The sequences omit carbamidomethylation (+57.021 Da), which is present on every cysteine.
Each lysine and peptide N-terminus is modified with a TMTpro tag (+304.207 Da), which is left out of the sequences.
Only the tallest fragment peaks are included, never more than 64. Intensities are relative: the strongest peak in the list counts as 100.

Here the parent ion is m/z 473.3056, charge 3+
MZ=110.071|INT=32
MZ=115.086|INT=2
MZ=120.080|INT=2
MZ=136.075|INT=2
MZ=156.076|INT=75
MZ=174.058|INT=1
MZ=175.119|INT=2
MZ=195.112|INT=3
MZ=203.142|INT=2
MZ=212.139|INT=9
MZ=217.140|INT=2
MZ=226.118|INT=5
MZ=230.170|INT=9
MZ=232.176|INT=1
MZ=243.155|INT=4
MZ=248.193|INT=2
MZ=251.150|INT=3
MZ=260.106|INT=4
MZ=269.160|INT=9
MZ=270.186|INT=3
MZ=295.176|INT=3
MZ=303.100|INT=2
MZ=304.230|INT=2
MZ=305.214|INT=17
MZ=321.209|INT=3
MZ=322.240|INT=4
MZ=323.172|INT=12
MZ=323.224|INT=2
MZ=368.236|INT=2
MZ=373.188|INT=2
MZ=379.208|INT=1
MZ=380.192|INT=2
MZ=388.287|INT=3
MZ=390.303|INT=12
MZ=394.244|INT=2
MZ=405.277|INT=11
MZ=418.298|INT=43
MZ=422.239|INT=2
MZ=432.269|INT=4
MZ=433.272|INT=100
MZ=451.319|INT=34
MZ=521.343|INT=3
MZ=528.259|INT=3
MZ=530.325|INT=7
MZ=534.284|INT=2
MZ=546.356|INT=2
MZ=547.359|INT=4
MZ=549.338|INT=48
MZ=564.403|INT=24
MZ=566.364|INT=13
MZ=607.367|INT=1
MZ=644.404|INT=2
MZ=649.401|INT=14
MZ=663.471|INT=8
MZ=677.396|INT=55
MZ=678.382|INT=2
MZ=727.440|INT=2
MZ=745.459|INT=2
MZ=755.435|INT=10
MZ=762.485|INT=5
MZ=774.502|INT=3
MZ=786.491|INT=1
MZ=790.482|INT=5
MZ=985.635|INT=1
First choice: QPPQVLK (0.99)
Modifications: only the fixed ones
Calculated monoisotopic mass: 1416.8950 Da
Bond coverage: 5 of 6
Explained peaks: b1 at 433.272; y1 at 451.319; y2 at 564.403; tag ion at 305.214; internal PPQ at 323.172; a1 at 405.277; b4 at 755.435; y3 at 663.471; b2 at 530.325; y4-17 at 774.502; a4 at 727.440; internal PPQV at 422.239; y6 at 985.635

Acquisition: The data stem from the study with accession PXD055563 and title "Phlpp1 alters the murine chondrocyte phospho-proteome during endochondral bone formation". The sample material stems from Mus musculus. Sample conditions: material: chondrocytes; extract: total protein (unenriched); fraction: 11. Proteins were proteolysed with trypsin. Spectra were acquired on Orbitrap Fusion Lumos.